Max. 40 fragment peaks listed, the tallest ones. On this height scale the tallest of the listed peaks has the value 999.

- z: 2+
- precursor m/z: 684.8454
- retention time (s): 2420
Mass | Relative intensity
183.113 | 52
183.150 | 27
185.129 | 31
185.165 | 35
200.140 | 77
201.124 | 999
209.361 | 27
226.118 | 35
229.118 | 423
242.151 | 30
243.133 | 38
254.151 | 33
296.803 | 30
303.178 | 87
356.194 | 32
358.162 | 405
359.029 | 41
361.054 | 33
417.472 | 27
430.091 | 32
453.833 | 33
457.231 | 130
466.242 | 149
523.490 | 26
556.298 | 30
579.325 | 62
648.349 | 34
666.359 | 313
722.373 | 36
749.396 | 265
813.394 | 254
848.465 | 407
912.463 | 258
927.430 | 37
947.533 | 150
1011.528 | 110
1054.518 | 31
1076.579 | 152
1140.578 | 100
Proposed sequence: DIEVVM(ox)SLYQR, high
PTMs: oxidation on M6 | Monoisotopic mass: 1367.6755 Da | Intensity explained: 86% | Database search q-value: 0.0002 | Protein match: Glycosyl transferase (CT1882, Q8KBA7) | Location: 211-221 | Taxon: Chlorobaculum tepidum | Observed mass: 1367.676 Da
Peak labels:
m/z 303.178: y2
m/z 466.242: y3
m/z 579.325: y4
m/z 666.359: y5
m/z 813.394: y6
m/z 912.463: y7
m/z 1011.528: y8
m/z 1140.578: y9
m/z 229.118: b2
m/z 358.162: b3
m/z 457.231: b4
m/z 556.298: b5
m/z 648.349: y5-H2O
m/z 749.396: y6-CH4SO
m/z 848.465: y7-CH4SO
m/z 947.533: y8-CH4SO
m/z 1076.579: y9-CH4SO
m/z 201.124: a2
m/z 243.133: int(IE)

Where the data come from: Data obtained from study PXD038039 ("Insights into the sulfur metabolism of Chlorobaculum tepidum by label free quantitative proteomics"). The biological material was derived from Chlorobaculum tepidum TLS. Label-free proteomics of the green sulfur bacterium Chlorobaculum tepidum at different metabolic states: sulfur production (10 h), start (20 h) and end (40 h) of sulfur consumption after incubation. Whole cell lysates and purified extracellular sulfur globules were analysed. Recorded for this sample: material: extracellular sulfur globules; time: 40 hours post incubation. Digestion was done with trypsin. For these spectra the fragmentation method was HCD.